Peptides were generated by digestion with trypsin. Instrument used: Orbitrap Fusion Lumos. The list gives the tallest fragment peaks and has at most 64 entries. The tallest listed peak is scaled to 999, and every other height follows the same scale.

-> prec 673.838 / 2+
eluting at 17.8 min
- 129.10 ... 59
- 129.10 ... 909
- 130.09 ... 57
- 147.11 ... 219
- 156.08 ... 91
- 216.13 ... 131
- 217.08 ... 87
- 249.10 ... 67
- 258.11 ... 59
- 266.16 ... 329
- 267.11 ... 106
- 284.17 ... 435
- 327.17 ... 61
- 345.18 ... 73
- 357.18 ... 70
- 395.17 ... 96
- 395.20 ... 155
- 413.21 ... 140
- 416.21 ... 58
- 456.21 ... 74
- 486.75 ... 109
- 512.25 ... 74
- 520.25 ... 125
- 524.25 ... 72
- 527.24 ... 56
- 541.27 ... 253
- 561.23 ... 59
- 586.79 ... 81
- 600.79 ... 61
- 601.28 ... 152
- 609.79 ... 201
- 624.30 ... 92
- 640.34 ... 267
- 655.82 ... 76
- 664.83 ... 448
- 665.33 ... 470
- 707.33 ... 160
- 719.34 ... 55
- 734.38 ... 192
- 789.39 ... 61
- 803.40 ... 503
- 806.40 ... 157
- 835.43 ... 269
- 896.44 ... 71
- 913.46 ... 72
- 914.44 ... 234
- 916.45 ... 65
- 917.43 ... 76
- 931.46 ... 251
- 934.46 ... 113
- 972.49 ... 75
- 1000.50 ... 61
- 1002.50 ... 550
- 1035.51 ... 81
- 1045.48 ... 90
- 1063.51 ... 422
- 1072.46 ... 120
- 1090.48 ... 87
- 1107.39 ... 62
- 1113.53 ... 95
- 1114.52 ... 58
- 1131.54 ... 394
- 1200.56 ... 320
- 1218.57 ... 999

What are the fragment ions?
1218.57 (y10); 129.10 (y1-H2O); 1002.50 (y8); 803.40 (y6); 665.33 (p-NH3²⁺); 664.83 (p-H2O²⁺); 284.17 (y2); 1063.51 (b9); 1131.54 (y9); 266.16 (y2-H2O); 1200.56 (b10); 640.34 (y5); 541.27 (y4); 931.46 (y7); 914.44 (y7-NH3); 147.11 (y1); 609.79 (y10²⁺); 707.33 (b6); 806.40 (b7); 395.20 (y3-H2O); 413.21 (y3); 216.13 (b2); 934.46 (b8); 267.11 (EH internal); 395.17 (QEH internal); 1113.53 (y9-H2O); 217.08 (SE internal); 1035.51 (a9); 917.43 (b8-NH3); 345.18 (b3); 524.25 (y4-NH3); 913.46 (y7-H2O); 357.18 (VQE internal); 249.10 (EH-H2O internal); 916.45 (b8-H2O); 327.17 (b3-H2O); 600.79 (b10²⁺); 258.11 (QE internal); 1114.52 (y9-NH3); 416.21 (b4); 130.09 (y1-NH3); 527.24 (b5-NH3)

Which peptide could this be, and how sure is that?
1. KSEAQYVQEHK 99%

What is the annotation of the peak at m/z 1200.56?
The ion b10 gives the peak at m/z 1200.56; it corresponds to the first 10 residues (KSEAQYVQEH), charge 1+.